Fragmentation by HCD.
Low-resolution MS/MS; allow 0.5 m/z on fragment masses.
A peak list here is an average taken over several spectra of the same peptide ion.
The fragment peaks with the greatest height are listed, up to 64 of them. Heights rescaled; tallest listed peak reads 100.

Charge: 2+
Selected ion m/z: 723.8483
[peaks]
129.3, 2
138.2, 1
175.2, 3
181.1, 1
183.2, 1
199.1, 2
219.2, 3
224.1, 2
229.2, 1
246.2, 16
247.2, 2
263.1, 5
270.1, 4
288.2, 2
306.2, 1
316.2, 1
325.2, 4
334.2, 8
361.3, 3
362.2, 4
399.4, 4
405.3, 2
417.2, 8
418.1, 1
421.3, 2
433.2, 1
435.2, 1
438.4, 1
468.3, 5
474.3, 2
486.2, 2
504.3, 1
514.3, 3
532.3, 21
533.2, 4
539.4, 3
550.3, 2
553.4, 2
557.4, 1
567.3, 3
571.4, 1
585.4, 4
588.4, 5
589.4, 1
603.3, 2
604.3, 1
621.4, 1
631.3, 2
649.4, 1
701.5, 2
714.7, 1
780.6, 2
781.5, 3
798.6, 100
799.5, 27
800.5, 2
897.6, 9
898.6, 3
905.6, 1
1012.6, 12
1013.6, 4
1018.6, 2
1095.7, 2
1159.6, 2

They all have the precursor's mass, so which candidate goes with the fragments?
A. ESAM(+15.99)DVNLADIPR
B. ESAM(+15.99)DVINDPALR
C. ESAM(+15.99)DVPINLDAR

It's C: ESAM(+15.99)DVPINLDAR. Matched b and y ions by option: 11 for A, 11 for B and 15 for C.

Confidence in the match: very high, 99%
Peak identities: 175.2 (y1 +R), 246.2 (y2 +A), 361.3 (y3 +D), 474.3 (y4 +L), 588.4 (y5 +N), 701.5 (y6 +I), 798.6 (y7 +P), 897.6 (y8 +V), 1012.6 (y9 +D), 288.2 (b3 +ESA), 550.3 (b5 +M(+15.99)D), 781.5 (y7-NH3), 199.1 (b2-H2O), 270.1 (b3-H2O), 417.2 (b4-H2O), 532.3 (b5-H2O), 418.1 (b4-H2O iso1), 589.4 (y5 iso1), 799.5 (y7 iso1), 898.6 (y8 iso1), 1013.6 (y9 iso1)